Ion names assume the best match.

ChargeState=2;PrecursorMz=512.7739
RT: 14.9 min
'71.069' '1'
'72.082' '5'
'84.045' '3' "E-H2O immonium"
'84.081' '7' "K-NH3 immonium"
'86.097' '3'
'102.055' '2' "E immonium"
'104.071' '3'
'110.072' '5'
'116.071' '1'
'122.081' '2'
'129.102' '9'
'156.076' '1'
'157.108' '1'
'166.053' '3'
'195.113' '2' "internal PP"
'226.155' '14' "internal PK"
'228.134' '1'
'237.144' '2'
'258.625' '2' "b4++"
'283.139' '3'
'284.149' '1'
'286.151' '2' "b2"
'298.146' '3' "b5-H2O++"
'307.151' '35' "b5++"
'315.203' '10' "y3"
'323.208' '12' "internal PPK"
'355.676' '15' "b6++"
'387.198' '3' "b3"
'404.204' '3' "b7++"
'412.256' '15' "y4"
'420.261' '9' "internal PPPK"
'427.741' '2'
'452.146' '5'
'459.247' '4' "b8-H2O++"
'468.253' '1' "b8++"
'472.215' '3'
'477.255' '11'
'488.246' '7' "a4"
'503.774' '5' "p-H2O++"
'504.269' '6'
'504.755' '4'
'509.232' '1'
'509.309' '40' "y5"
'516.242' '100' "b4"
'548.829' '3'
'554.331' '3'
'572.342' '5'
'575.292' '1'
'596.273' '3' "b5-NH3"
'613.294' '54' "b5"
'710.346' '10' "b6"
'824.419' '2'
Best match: RETEPPPKA
Match confidence: 99%
Next best: none close
Modifications: none
Molecular formula: C44H73N13O15
Explained intensity: 80%
Source protein: DNA ligase 1 (LIG1, P18858)
Order not fixed by the main ion series: R1-E2

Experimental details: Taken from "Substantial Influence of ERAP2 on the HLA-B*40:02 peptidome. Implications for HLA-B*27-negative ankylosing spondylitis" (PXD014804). Species of origin: Homo sapiens. The sample: strain: HMy2.C1R transfected with HLA-B*40:02; material: B lymphoblastoid cells; extract: HLA class I-bound peptides (W6/32 immunoaffinity, acid elution). The experiment did not involve protease digestion of the sample. Mass spectrometer: Q Exactive. Fragmentation method: HCD.